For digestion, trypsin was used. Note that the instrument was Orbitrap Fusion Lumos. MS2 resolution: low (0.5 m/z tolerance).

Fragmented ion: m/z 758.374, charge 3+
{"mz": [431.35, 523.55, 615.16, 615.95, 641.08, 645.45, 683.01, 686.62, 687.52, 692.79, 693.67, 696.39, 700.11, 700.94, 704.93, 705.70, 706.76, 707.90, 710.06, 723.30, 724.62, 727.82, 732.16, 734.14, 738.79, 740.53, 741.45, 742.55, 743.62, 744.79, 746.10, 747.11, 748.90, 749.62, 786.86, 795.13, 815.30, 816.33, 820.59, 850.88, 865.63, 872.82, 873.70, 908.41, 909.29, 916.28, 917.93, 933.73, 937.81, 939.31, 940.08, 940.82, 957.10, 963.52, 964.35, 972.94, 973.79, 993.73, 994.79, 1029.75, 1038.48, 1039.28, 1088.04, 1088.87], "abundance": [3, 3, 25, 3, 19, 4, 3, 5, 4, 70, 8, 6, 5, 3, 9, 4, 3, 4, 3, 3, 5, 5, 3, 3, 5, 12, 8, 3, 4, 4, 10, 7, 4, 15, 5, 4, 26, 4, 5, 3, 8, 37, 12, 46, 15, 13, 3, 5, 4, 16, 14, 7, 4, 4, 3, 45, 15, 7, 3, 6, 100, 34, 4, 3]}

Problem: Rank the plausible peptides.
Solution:
1. VVMEADGYQPHLIAPEQGYR | 0.99

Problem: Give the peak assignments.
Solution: 523.55 = y(4), 641.08 = y(11)^2, 645.45 = b(6), 692.79 = y(18)^3, 704.93 = y(12)^2, 749.62 = y(6), 815.30 = y(14)^2, 820.59 = y(7), 865.63 = b(8), 872.82 = y(15)^2, 908.41 = y(16)^2, 933.73 = y(8), 972.94 = y(17)^2, 993.73 = b(9), 994.79 = b(9) iso1, 1038.48 = y(18)^2

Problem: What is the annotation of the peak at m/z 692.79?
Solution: Ion: y(18)^3. m/z: 692.79. Corresponds to the last 18 residues (MEADGYQPHLIAPEQGYR), charge 3+.